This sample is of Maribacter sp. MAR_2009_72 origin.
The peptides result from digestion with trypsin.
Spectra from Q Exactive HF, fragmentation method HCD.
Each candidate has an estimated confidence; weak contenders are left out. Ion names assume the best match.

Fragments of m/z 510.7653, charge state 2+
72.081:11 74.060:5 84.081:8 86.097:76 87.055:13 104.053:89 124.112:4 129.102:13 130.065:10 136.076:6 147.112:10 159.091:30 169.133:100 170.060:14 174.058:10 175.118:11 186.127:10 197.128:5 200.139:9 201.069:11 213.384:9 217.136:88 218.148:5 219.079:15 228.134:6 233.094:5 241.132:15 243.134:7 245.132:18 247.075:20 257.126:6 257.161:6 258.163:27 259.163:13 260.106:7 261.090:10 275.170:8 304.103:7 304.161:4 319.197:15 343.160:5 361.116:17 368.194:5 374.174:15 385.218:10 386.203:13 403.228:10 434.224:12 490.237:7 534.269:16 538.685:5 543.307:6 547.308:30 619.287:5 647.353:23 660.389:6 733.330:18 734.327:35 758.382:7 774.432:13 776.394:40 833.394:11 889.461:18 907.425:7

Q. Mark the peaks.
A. 147.11 is y1 | 275.17 is y2 | 403.23 is y3 | 534.27 is y4 | 647.35 is y5 | 776.39 is y6 | 907.43 is y7 | 245.13 is b2 | 374.17 is b3 | 129.10 is y1-H2O | 257.16 is y2-H2O | 385.22 is y3-H2O | 386.20 is y3-NH3 | 758.38 is y6-H2O | 217.14 is a2 | 84.08 is immonium K-NH3 | 86.10 is immonium L/I | 104.05 is immonium M

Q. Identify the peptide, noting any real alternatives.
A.
1) LMELMQQK | 99%